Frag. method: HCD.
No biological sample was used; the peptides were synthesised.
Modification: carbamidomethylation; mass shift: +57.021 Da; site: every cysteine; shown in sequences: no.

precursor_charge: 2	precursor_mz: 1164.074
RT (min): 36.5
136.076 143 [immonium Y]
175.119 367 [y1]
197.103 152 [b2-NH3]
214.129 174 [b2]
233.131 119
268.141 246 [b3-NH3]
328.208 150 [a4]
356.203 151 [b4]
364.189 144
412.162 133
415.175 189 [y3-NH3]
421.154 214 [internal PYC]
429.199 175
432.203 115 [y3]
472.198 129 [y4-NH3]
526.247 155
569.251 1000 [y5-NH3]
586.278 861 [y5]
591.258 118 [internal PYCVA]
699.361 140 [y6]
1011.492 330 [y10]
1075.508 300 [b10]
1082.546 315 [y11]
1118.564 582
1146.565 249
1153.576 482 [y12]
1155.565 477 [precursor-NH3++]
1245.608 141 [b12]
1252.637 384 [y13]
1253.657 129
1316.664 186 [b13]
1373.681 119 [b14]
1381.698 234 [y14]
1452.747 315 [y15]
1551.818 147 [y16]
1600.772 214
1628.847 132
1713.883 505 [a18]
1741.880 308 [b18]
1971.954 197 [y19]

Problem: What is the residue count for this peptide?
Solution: Number of residues: 23.

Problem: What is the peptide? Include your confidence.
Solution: GRAAPYCVAEVAAGPSALPGPCR (firm)

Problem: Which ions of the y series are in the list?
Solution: y1, y3, y5, y6, y10, y11, y12, y13, y14, y15, y16 and y19.

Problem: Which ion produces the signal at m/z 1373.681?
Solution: What appears at m/z 1373.681 is b14, namely the first 14 residues (GRAAPYCVAEVAAG), charge 1+.

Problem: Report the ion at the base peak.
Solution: The ion y5-NH3 accounts for m/z 569.251: the last 5 residues (PGPCR), charge 1+ after loss of ammonia.